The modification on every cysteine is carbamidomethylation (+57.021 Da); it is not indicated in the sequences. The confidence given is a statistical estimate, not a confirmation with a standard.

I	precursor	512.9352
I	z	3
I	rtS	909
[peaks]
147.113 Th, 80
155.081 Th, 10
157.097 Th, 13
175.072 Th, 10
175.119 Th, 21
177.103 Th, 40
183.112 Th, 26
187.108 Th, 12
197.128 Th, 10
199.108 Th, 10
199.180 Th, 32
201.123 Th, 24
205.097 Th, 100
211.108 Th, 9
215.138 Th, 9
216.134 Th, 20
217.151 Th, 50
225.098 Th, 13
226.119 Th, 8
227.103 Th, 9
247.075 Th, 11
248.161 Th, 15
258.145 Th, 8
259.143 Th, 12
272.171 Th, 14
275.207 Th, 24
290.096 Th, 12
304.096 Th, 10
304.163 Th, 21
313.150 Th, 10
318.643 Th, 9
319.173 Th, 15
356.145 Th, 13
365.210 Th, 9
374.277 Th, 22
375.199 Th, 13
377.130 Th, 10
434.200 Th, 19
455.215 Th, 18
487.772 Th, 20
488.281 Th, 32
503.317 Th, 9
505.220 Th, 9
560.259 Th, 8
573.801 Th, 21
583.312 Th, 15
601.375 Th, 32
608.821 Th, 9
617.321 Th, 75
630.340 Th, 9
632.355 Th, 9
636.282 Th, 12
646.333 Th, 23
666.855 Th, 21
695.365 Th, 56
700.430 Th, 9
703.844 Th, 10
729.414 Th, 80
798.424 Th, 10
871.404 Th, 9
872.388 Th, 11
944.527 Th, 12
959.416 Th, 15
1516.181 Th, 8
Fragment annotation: y1 +K at 147.113, y2 +K at 275.207, y3 +V at 374.277, y4 +E at 503.317, y5 +E at 632.355, y6 +P at 729.414, y6^2+ at 365.210, y8 +SK at 944.527, y10^2+ +SD at 573.801, y11^2+ +S at 617.321, y12^2+ +V at 666.855, y13^2+ +G at 695.365, b2 +FG at 205.097, b3 +V at 304.163, a2 at 177.103, GV internal at 157.097, SS internal at 175.072, VS internal at 187.108, PE-CO internal at 199.108, SK internal at 216.134, PE internal at 227.103, SSD internal at 290.096, PEE internal at 356.145, SSDS internal at 377.130, PEEV internal at 455.215
Match: FGVSSDSKPEEVKK - high
Formula: C67H109N17O24
Monoisotopic mass: 1535.7831 Da
Mass error: +0.4 ppm
Matched intensity: 54%
Bond coverage: 11 of 13
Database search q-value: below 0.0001
From protein: Nuclear pore complex protein Nup153 (NUP153, A0A3Q1MAS6)
Protein positions: 963-976
Taxon: Bos taurus
Residues whose order the peaks leave open: S5-D6, S7-K8

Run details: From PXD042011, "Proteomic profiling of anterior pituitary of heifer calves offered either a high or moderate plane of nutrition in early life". The sample is from Bos taurus. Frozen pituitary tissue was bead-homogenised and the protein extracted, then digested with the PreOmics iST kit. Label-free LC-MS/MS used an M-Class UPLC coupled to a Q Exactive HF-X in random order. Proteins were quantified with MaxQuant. Sample details: material: anterior pituitary; treatment: high plane of nutrition; time: 21 weeks of age. Digestion protease: trypsin. Peptide fragmentation: HCD.